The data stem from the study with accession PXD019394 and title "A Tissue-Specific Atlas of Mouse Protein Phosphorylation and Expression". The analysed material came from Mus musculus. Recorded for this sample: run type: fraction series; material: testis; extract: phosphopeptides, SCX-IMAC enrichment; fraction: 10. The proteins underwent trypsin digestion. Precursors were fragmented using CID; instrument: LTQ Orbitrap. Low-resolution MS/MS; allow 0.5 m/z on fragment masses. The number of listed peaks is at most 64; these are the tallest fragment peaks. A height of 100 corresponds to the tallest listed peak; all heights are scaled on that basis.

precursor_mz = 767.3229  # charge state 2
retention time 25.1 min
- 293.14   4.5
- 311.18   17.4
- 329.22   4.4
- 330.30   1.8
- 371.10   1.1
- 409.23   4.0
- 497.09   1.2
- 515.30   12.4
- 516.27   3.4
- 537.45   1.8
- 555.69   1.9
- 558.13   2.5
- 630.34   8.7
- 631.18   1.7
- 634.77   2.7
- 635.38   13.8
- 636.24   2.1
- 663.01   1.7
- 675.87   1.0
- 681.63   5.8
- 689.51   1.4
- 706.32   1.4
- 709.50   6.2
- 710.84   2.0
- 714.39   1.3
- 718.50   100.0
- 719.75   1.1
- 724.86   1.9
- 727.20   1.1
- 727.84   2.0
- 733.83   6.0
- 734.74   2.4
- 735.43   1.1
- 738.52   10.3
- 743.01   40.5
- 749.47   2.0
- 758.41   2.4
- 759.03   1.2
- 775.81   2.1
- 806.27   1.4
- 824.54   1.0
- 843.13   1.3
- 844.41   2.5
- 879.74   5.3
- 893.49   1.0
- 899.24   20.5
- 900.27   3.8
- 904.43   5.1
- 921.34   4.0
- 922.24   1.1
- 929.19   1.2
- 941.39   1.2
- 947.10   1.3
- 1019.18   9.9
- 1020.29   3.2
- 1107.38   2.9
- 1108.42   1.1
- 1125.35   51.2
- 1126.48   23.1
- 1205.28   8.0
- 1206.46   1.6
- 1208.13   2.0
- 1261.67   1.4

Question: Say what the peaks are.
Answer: 329.22: y3 +PGR | 515.30: y5 +GE | 630.34: y6 +D | 899.24: y9 +PGD | 1125.35: y11 +PE | 409.23: b3 +RAT(ph) | 635.38: b5 +PE | 904.43: b8 +PGD | 1019.18: b9 +D | 1205.28: b11 +GE | 537.45: b5-98 | 921.34: b9-98 | 1261.67: b13-98 | 311.18: b3-98 or y3-18 | 718.50: prec-98(2+) | 758.41: prec-18(2+) | 516.27: y5 13C | 631.18: y6 13C | 636.24: b5 13C | 900.27: y9 13C | 922.24: b9-98 13C | 1020.29: b9 13C | 1126.48: y11 13C | 1206.46: b11 13C

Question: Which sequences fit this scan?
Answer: RAT(ph)PEPGDDGEPGR
Certainty: 99%